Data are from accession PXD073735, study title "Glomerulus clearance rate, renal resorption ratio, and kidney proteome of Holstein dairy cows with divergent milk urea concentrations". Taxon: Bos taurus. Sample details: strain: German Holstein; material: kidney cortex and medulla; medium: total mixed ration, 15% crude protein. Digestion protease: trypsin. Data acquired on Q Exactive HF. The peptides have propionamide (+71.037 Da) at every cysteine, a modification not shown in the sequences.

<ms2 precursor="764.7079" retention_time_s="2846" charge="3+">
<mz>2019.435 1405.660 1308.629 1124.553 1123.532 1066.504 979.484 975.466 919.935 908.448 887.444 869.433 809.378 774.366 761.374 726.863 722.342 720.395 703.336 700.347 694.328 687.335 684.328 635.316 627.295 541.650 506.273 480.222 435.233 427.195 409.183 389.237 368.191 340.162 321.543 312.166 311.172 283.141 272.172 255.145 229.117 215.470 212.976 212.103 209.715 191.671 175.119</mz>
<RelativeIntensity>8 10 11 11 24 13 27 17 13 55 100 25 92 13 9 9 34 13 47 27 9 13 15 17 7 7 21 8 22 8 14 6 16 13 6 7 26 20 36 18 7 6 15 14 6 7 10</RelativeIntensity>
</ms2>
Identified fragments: 175.119 = y1 | 272.172 = y2 | 435.233 = y3 | 506.273 = y4 | 635.316 = y5 | 722.342 = y6 | 809.378 = y7 | 908.448 = y8 | 979.484 = y9 | 1066.504 = y10 | 1123.532 = y11 | 1308.629 = y14 | 1405.660 = y15 | 703.336 = y15++ | 687.335 = b6 | 774.366 = b7 | 887.444 = b8 | 255.145 = y2-NH3 | 694.328 = y15-H2O++ | 869.433 = b8-H2O | 684.328 = b15-NH3++ | 212.103 = int(PGG) | 283.141 = int(PGGA) | 340.162 = int(PGGAG) | 427.195 = int(PGGAGS)
Peptide call: KLQDSDSIPGGAGSAVSSEAYPR 99%
Bonds covered: 15 of 22
Observed mass: 2291.102 Da